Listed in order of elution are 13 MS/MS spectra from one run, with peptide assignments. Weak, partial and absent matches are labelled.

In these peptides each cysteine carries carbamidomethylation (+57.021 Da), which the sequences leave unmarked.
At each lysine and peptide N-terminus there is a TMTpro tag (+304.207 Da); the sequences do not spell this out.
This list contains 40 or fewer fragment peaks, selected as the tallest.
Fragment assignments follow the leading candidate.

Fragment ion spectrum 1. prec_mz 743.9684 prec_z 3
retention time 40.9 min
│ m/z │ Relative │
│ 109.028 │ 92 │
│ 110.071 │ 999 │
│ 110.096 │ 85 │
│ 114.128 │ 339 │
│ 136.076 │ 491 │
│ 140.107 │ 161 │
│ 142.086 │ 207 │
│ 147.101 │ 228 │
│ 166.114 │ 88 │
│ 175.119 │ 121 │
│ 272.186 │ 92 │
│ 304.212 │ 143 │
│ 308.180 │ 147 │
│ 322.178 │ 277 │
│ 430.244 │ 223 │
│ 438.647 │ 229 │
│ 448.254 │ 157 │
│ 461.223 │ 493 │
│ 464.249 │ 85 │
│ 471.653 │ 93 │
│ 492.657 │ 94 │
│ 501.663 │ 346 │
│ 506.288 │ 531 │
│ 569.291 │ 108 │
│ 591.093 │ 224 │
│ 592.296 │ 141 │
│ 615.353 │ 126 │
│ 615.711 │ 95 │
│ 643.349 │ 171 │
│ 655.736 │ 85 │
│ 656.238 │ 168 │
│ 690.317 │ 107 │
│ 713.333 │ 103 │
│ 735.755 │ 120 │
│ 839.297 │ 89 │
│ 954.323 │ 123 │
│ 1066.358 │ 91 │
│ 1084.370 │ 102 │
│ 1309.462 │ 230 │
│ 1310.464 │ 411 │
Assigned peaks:
175.12: y1
839.30: y5
954.32: y6
1309.46: y9
506.29: b2
643.35: b3
322.18: b3++
461.22: b5++
615.35: a3
110.07: immonium H
136.08: immonium Y
Call: SNHYDPEEDEEY(+79.97)YR
Match probability: 0.60
Also possible: SNHYDPEEDEEYY(+79.97)R (prob. 0.30)
Source protein: Tight junction protein 1 (TJP1, Q07157); Precursor neutral mass: 2228.883 Da

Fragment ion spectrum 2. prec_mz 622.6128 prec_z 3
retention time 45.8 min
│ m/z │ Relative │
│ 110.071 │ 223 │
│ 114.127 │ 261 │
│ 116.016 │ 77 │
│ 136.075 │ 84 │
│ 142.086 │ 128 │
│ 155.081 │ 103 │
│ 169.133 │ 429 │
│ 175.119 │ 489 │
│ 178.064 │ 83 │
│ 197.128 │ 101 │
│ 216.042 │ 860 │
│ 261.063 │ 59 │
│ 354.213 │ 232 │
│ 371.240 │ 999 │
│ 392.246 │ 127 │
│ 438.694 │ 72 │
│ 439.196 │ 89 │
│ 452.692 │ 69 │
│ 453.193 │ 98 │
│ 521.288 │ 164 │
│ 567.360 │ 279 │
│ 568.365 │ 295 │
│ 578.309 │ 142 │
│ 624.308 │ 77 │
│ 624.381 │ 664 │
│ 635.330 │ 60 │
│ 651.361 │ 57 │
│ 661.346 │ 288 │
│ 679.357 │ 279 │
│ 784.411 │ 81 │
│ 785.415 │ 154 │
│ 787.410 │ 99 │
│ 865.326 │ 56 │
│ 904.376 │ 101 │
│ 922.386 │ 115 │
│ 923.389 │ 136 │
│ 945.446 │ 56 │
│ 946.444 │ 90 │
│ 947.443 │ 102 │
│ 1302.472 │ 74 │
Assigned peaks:
175.12: y1
371.24: y3
567.36: y5
624.38: y6
784.41: y7
392.25: b1
521.29: b2
578.31: b3
679.36: b4
922.39: b5
354.21: y3-NH3
661.35: b4-H2O
904.38: b5-H2O
651.36: a4
155.08: int. GP
169.13: int. PV-CO
197.13: int. PV
136.08: immonium Y
216.04: immonium Y(ph)
Call: SEGTY(+79.97)CCGPVPVR
Match probability: 0.99
Also possible: none in contention
Molecular formula: C69[13C]7H122N19[15N]2O27PS2; Calculated mass: 1864.8174 Da; Cleavages seen: 10 of 12; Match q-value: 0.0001; Source protein: Protein-glutamine gamma-glutamyltransferase 2 (TGM2, P21980); Precursor neutral mass: 1864.817 Da; Order not shown by the fragments: P9-V10, P11-V12

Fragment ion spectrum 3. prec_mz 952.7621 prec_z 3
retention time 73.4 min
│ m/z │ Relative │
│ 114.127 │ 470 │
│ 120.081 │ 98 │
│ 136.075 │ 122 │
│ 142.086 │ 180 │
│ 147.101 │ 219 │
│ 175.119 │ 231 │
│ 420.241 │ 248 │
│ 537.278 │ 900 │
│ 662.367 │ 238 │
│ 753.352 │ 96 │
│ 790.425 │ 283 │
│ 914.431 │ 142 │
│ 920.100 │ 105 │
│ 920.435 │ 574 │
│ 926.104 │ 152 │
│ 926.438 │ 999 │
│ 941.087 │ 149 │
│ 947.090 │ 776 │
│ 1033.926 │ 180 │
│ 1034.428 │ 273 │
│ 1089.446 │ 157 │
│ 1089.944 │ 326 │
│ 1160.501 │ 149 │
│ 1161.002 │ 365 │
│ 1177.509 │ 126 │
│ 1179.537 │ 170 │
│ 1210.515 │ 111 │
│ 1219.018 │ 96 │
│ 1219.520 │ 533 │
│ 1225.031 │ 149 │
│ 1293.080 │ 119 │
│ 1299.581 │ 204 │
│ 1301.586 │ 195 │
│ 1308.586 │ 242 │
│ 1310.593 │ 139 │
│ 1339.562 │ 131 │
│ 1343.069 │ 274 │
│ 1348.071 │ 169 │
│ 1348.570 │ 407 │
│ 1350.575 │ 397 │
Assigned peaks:
175.12: y1
537.28: y4
753.35: y6
1177.51: y10
1033.93: y16++
1219.02: y19++
420.24: b1
662.37: b3
790.43: b4
1160.50: b16++
1089.45: y17-NH3++
1210.52: y19-NH3++
920.10: prec-H3PO4+++
947.09: prec-NH3+++
120.08: immonium F
136.08: immonium Y
1034.43: y16++ isotope
1089.94: y17-NH3++ isotope
1161.00: b16++ isotope
Call: DLEQPTYRY(+79.97)ESSSYTDQFSR
Match probability: 0.45
Also possible: DLEQPTY(+79.97)RYESSSYTDQFSR (prob. 0.40)
Source protein: Tight junction protein 1 (TJP1, Q07157); Precursor neutral mass: 2855.264 Da

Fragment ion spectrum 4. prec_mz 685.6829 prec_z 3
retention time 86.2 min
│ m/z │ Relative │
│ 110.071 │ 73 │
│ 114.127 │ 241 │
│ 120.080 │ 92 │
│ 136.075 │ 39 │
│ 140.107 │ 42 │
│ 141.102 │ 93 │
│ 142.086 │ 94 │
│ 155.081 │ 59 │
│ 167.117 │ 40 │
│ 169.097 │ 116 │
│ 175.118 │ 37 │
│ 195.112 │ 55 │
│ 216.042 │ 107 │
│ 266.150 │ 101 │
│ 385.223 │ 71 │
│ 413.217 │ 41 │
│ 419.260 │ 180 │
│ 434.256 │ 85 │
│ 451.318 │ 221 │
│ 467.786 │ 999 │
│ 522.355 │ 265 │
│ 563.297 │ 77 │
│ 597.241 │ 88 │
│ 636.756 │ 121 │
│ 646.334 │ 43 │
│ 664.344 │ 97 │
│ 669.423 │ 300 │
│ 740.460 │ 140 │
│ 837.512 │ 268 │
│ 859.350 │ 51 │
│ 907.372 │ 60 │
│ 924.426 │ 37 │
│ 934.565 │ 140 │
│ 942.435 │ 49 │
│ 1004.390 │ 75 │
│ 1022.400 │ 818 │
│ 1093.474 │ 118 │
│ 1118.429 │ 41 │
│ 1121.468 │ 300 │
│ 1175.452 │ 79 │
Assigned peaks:
451.32: y1
522.36: y2
669.42: y3
740.46: y4
837.51: y5
419.26: y5++
934.57: y6
467.79: y6++
434.26: b1
563.30: b2
664.34: b3
907.37: b4
1022.40: b5
1121.47: b6
646.33: b3-H2O
1004.39: b5-H2O
1093.47: a6
141.10: int. PA-CO
167.12: int. PP-CO
169.10: int. PA
195.11: int. PP
266.15: int. PPA
413.22: int. PPAF
120.08: immonium F
136.08: immonium Y
216.04: immonium Y(ph)
Call: EETY(+79.97)DVPPAFAK
Match probability: 0.99
Also possible: none in contention
Molecular formula: C79[13C]14H142N15[15N]4O30P; Calculated mass: 2054.0259 Da; Cleavages seen: 11 of 11; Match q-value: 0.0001; Source protein: Breast cancer anti-estrogen resistance protein 1 (BCAR1, P56945); Precursor neutral mass: 2054.027 Da; Order not shown by the fragments: none

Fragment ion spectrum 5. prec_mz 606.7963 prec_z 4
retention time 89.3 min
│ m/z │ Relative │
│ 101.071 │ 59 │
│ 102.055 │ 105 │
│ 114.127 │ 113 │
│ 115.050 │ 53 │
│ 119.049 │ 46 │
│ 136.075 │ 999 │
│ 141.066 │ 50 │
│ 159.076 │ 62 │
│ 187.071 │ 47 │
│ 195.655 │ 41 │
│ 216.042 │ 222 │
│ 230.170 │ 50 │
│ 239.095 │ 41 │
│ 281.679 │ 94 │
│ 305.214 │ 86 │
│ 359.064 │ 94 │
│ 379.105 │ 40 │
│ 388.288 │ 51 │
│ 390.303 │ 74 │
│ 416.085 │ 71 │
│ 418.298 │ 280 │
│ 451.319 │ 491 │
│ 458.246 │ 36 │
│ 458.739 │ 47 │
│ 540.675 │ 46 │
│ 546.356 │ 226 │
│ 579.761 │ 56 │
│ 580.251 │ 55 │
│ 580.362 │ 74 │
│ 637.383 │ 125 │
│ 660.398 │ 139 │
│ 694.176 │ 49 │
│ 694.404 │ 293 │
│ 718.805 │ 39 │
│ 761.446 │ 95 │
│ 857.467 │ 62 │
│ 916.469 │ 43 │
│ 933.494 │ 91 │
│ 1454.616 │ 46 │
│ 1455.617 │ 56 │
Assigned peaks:
451.32: y1
580.36: y2
637.38: y3
694.40: y4
857.47: y5
418.30: b1
546.36: b2
660.40: b3
761.45: b4
933.49: b6
1454.62: b9
281.68: y2-H2O++
916.47: b6-NH3
390.30: a1
115.05: int. GG
141.07: int. TG-H2O
159.08: int. TG
187.07: int. GE
359.06: int. Y(+79.97)D
101.07: immonium Q
102.06: immonium E
136.08: immonium Y
216.04: immonium Y(ph)
305.21: tag ion
1455.62: b9 isotope
Call: IQNTGDYY(+79.97)DLYGGEK
Match probability: 0.50
Also possible: IQNTGDY(+79.97)YDLYGGEK (prob. 0.45)
Source protein: Tyrosine-protein phosphatase non-receptor type 11 (PTPN11, Q06124); Precursor neutral mass: 2423.156 Da

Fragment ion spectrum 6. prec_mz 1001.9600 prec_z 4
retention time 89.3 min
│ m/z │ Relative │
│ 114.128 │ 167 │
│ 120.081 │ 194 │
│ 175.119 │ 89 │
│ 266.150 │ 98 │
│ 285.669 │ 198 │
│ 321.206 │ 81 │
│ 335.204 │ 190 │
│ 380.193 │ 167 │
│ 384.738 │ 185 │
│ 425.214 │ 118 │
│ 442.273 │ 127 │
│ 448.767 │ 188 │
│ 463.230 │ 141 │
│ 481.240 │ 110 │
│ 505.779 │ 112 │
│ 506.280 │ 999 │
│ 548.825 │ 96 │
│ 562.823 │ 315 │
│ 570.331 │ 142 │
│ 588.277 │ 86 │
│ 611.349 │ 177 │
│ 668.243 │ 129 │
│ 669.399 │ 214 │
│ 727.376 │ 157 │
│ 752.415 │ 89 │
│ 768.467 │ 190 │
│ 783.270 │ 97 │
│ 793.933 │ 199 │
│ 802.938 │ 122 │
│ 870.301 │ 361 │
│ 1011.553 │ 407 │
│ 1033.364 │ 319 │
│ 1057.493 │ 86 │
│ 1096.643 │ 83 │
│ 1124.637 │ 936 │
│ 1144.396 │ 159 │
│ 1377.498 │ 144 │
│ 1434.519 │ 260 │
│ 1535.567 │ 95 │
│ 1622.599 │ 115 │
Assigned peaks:
175.12: y1
425.21: y3
668.24: y4
783.27: y5
870.30: y6
1033.36: y7
1377.50: y10
1434.52: y11
1535.57: y12
1622.60: y13
442.27: b1
570.33: b2
285.67: b2++
669.40: b3
335.20: b3++
768.47: b4
384.74: b4++
448.77: b5++
1011.55: b6
506.28: b6++
1124.64: b7
562.82: b7++
611.35: b8++
752.42: b11++
802.94: b12++
1144.40: y8-NH3
793.93: b12-H2O++
1096.64: a7
266.15: int. PPA
380.19: int. PPAN
481.24: int. PPANT
120.08: immonium F
Call: HQVVQDLPPANTFVGTGDTTSTGSEQYSDY(+79.97)SYR
Match probability: 0.80
Also possible: HQVVQDLPPANTFVGTGDTTSTGSEQYSDYSY(+79.97)R (prob. 0.20)
Source protein: Protocadherin-1 (PCDH1, Q08174); Precursor neutral mass: 4003.811 Da

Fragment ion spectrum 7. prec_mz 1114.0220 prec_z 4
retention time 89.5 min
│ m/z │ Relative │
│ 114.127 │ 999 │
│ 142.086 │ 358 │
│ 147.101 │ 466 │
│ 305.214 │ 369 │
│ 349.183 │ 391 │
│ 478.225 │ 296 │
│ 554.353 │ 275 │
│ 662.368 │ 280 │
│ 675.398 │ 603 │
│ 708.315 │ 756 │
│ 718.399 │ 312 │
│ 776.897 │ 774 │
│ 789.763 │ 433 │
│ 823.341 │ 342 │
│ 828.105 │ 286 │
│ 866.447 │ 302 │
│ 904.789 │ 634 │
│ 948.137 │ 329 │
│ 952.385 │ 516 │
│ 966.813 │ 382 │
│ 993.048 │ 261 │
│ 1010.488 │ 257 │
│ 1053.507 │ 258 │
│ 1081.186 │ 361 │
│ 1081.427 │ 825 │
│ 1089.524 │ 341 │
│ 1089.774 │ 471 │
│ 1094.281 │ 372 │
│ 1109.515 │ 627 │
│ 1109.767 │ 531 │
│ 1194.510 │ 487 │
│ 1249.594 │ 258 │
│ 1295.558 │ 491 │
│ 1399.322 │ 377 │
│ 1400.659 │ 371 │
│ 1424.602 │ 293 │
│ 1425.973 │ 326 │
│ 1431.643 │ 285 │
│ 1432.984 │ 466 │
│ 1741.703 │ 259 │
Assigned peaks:
349.18: y3
478.23: y4
708.32: y6
823.34: y7
952.39: y8
1081.43: y9
1194.51: y10
1295.56: y11
1424.60: y12
1741.70: y15
675.40: b4
554.35: b5++
776.90: b8++
993.05: b9++
662.37: b9+++
718.40: b11+++
789.76: b13+++
828.11: b14+++
866.45: b15+++
904.79: b16+++
966.81: b18+++
1010.49: b19+++
1053.51: b20+++
1089.52: prec-H3PO4++++
1109.52: prec-H2O++++
1109.77: prec-NH3++++
305.21: tag ion
1089.77: prec-H3PO4++++ isotope
Call: AAIDKSY(+79.97)DKPAVDDDDEGMETLEEDTEESSR
Match probability: 0.90
Also possible: AAIDKS(+79.97)YDKPAVDDDDEGMETLEEDTEESSR (prob. 0.10)
Molecular formula: C164[13C]21H294N39[15N]6O76PS; Calculated mass: 4452.0509 Da; Cleavages seen: 19 of 30; Source protein: Partitioning defective 3 homolog (PARD3, Q8TEW0); Precursor neutral mass: 4452.059 Da; Order not shown by the fragments: A1-D4, S6-D8, P10-A11, V12-D13, E17-G18, T26-E27, S29-R31

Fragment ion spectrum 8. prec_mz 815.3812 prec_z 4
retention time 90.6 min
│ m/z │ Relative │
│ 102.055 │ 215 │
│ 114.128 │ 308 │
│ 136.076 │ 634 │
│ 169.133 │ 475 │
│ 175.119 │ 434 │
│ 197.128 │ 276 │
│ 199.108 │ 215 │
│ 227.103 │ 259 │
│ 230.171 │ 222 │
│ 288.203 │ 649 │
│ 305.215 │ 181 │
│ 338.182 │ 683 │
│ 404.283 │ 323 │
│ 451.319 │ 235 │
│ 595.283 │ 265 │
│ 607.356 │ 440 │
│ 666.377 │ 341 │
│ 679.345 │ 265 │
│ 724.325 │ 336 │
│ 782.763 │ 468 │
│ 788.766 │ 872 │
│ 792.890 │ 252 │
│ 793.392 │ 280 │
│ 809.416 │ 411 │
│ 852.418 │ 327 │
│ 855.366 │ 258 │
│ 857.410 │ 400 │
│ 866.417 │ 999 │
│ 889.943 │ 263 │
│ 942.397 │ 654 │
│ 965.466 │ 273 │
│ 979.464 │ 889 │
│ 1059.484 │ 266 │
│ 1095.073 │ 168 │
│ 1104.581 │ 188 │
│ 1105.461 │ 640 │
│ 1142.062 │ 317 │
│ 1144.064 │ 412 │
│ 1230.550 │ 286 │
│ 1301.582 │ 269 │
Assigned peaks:
175.12: y1
338.18: y2
595.28: y5
724.33: y6
855.37: y7
942.40: y8
1105.46: y9
1301.58: y11
679.35: b9++
866.42: b13++
979.46: b15++
792.89: b12-H2O++
857.41: b13-H2O++
169.13: int. PV-CO
197.13: int. PV
199.11: int. EP-CO
227.10: int. EP
102.06: immonium E
136.08: immonium Y
305.22: tag ion
793.39: b12-H2O++ isotope
Call: AELSY(+79.97)RGPVSGTEPEPVYSMEAADYR
Match probability: 0.90
Also possible: none in contention
Molecular formula: C133[13C]7H214N33[15N]2O50PS; Calculated mass: 3257.4913 Da; Cleavages seen: 10 of 25; Source protein: Src substrate cortactin (CTTN, Q14247); Precursor neutral mass: 3257.496 Da; Order not shown by the fragments: A1-V9, S10-E13, P14-E15, P16-V17, A22-D24

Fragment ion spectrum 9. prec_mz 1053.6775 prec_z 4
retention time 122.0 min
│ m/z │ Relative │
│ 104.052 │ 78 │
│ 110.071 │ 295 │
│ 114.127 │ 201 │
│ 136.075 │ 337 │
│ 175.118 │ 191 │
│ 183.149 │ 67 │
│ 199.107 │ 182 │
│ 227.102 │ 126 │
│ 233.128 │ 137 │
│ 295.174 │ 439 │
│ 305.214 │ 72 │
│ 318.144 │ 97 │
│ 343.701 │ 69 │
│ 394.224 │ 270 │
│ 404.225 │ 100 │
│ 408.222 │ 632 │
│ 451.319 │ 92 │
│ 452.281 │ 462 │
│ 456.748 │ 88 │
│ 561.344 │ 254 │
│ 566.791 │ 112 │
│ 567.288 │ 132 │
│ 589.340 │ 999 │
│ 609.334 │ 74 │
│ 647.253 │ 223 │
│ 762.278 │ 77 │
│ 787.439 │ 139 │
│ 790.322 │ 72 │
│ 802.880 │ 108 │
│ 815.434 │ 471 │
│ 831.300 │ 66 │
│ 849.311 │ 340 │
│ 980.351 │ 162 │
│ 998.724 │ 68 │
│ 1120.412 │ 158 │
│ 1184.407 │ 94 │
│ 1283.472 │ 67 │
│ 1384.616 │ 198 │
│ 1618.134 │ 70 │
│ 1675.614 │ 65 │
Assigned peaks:
175.12: y1
404.23: y4
647.25: y5
762.28: y6
849.31: y7
980.35: y8
1184.41: y10
452.28: b1
589.34: b2
295.17: b2++
343.70: b3++
815.43: b4
408.22: b4++
456.75: b5++
566.79: b7++
802.88: b11++
831.30: y7-H2O
1120.41: y10-CH4SO
1384.62: b21-NH3++
561.34: a2
787.44: a4
199.11: int. PE-CO
227.10: int. PE
318.14: int. PYG
104.05: immonium M
110.07: immonium H
136.08: immonium Y
305.21: tag ion
567.29: b7++ isotope
Call: FHPEPYGLEDDQRSMGYDDLDY(+79.97)GM(+15.99)MSDY(+79.97)GTAR
Match probability: 0.40
Also possible: FHPEPYGLEDDQRSMGY(+79.97)DDLDYGM(+15.99)MSDY(+79.97)GTAR (prob. 0.35); FHPEPYGLEDDQRS(+79.97)MGYDDLDYGM(+15.99)MSDY(+79.97)GTAR (prob. 0.10)
Source protein: Catenin delta-1 (CTNND1, O60716); Precursor neutral mass: 4210.681 Da

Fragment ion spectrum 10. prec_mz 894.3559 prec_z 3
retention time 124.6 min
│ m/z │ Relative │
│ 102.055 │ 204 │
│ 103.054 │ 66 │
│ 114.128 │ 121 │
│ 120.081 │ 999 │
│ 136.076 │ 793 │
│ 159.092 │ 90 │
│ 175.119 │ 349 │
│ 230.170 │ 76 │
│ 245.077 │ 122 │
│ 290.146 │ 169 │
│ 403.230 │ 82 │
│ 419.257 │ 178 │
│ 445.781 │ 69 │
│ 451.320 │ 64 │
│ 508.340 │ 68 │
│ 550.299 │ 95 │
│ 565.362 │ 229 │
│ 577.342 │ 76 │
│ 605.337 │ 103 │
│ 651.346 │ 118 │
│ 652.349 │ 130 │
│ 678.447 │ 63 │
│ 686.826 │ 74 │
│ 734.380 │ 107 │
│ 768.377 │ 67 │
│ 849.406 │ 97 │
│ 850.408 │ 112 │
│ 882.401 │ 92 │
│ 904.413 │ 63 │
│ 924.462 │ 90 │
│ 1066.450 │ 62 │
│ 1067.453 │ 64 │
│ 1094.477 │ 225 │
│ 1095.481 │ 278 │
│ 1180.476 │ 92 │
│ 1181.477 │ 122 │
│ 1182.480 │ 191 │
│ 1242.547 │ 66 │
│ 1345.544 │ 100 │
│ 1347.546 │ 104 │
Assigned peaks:
175.12: y1
290.15: y2
403.23: y3
550.30: y4
651.35: y5
419.26: b1
605.34: b2
734.38: b3
849.41: b4
1180.48: y10-H2O
577.34: a2
245.08: int. ED
102.06: immonium E
120.08: immonium F
136.08: immonium Y
159.09: immonium W
1181.48: y10-H2O isotope
Call: NWEDEDFY(+79.97)DSDDDTFLDR
Match probability: 0.95
Also possible: NWEDEDFYDS(+79.97)DDDTFLDR (prob. 0.05)
Molecular formula: C107[13C]7H155N24[15N]2O47P; Calculated mass: 2680.0451 Da; Cleavages seen: 9 of 17; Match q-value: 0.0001; Source protein: Kanadaptin (SLC4A1AP, Q9BWU0); Precursor neutral mass: 2680.046 Da; Order not shown by the fragments: E5-D13

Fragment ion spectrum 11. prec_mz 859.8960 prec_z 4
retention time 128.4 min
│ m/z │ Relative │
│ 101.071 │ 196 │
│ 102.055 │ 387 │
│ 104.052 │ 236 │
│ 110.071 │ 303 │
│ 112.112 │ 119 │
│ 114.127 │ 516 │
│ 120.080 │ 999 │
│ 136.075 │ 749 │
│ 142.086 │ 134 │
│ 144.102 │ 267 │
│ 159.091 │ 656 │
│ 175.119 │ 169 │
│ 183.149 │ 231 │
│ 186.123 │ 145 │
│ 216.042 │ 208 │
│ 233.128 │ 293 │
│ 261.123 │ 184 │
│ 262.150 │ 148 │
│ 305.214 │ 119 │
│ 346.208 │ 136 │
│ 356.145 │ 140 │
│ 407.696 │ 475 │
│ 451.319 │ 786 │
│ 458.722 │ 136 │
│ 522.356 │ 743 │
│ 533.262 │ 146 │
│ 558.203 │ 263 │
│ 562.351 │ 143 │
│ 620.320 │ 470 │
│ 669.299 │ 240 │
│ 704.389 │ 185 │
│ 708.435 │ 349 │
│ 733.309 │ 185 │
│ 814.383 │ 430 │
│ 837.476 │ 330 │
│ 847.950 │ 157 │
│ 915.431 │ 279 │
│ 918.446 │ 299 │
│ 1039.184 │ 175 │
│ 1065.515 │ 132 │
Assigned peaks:
451.32: y1
522.36: y2
708.44: y3
837.48: y4
620.32: b3
918.45: b6
1065.52: b7
346.21: y3-NH3++
558.20: int. PSEED
102.06: immonium E
104.05: immonium M
120.08: immonium F
136.08: immonium Y
159.09: immonium W
216.04: immonium Y(ph)
305.21: tag ion
Call: EADPSNFANFSAY(+79.97)PSEEDMIEWAK
Match probability: 0.85
Also possible: none in contention
Molecular formula: C138[13C]14H221N30[15N]4O52PS; Calculated mass: 3435.5504 Da; Cleavages seen: 7 of 23; Source protein: Epidermal growth factor receptor substrate 15 (EPS15, P42566); Precursor neutral mass: 3435.555 Da; Order not shown by the fragments: E1-D3, P4-N6, A8-I20

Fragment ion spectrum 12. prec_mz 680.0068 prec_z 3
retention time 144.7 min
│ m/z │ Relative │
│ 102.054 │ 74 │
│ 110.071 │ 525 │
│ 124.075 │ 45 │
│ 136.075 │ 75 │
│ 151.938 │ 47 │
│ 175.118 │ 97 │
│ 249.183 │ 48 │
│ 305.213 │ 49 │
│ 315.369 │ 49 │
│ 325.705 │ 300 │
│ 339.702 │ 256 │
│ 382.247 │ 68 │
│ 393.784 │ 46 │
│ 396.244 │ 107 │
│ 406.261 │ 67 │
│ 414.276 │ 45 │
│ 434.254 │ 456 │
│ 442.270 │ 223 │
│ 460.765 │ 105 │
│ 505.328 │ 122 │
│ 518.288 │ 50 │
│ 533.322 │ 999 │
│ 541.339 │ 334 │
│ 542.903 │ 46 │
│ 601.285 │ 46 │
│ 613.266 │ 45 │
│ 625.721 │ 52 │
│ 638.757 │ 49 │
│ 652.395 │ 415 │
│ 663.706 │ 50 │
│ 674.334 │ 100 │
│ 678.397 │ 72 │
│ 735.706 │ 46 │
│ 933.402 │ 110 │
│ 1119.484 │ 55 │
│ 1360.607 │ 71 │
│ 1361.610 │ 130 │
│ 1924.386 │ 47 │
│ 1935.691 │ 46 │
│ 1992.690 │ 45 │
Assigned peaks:
175.12: y1
933.40: y7
1360.61: y11
442.27: b1
541.34: b2
678.40: b3
339.70: b3++
396.24: b4++
460.77: b5++
414.28: a1
674.33: prec-NH3+++
102.05: immonium E
110.07: immonium H
136.08: immonium Y
305.21: tag ion
Call: HVHLENATEY(+79.97)ATLR
Match probability: 0.99
Also possible: none in contention
Molecular formula: C80[13C]7H138N23[15N]2O29P; Calculated mass: 2037.0005 Da; Cleavages seen: 7 of 13; Source protein: Uncharacterized protein C11orf52 (C11orf52, Q96A22); Precursor neutral mass: 2036.999 Da; Order not shown by the fragments: N6-A7, T8-L13

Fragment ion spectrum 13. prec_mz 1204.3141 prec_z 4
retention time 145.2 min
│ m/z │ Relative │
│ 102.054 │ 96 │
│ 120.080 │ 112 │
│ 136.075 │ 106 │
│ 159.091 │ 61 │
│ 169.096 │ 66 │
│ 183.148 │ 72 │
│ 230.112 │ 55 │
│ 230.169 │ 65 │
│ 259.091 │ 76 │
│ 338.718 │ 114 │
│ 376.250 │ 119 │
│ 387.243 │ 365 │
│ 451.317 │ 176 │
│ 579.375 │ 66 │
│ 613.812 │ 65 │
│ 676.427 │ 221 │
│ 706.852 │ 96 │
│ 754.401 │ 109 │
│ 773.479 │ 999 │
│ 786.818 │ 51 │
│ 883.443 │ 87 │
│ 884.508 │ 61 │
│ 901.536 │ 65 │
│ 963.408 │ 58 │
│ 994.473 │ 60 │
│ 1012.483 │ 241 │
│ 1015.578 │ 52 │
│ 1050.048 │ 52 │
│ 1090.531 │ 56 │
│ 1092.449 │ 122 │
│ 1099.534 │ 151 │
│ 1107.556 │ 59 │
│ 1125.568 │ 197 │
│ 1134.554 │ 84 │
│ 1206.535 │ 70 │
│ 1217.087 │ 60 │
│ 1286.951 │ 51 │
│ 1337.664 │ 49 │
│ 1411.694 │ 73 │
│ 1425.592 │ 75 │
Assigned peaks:
451.32: y1
579.38: y2
676.43: y3
338.72: y3++
773.48: y4
387.24: y4++
901.54: y5
1015.58: y6
1134.55: y16++
376.25: b1
754.40: b4
883.44: b5
1012.48: b6
1125.57: b7
1411.69: b10
884.51: y5-NH3
1090.53: y15-NH3++
994.47: b6-H2O
1107.56: b7-H2O
169.10: int. AP
230.11: int. TQ
259.09: int. EE
102.05: immonium E
120.08: immonium F
136.08: immonium Y
Call: AYSQEEITQGFEETGDTLY(+79.97)APY(+79.97)STHFQLQNQPPQK
Match probability: 0.25
Also possible: AYSQEEITQGFEETGDTLY(+79.97)APYST(+79.97)HFQLQNQPPQK (prob. 0.20); AYSQEEITQGFEETGDTLY(+79.97)APYS(+79.97)THFQLQNQPPQK (prob. 0.15); AYSQEEITQGFEET(+79.97)GDTLYAPY(+79.97)STHFQLQNQPPQK (prob. 0.05)
Precursor neutral mass: 4813.227 Da

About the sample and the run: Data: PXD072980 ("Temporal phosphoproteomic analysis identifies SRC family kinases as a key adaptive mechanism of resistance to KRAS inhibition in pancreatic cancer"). The analysed material came from Homo sapiens. Conditions of this sample: strain: Panc 04.03; material: pancreatic cancer cells. The peptides result from digestion with trypsin. Instrument: Orbitrap Exploris 480 (fragmentation by HCD).